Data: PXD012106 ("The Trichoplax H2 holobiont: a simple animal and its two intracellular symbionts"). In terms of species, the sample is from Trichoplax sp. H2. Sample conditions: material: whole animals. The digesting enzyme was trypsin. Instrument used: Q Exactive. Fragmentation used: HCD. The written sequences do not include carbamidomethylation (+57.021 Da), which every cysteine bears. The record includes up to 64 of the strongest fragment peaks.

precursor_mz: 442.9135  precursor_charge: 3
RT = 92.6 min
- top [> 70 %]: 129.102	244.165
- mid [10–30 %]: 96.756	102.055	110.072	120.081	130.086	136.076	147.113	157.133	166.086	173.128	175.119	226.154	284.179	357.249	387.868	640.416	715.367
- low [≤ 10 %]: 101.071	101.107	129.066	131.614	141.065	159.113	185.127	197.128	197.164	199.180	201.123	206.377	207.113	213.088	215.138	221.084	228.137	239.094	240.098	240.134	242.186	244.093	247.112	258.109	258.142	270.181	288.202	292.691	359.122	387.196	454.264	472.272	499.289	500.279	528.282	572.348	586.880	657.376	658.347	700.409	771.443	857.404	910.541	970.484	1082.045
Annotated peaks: y1 147.113, y2 244.165, y3 357.249, y4 472.272, y6 658.347, y7 715.367, b2 242.186, b4 499.289, b9 970.484, y1-H2O 129.102, y1-NH3 130.086, y2-H2O 226.154, y4-H2O 454.264, internal GGE 244.093, internal GGED 359.122, Q immonium 101.071, K immonium 101.107, E immonium 102.055
Assignment: IKEQLGGEDIPK [99%]
Calculated mass: 1325.7191 Da | Precursor mass error: -0.3 ppm | Intensity explained: 49% | Bonds covered: 8 of 11 | Source protein: Phosphomannomutase (TRIADDRAFT_52968, B3RMY2) | Residues: 50-61 | Precursor neutral mass: 1325.719 Da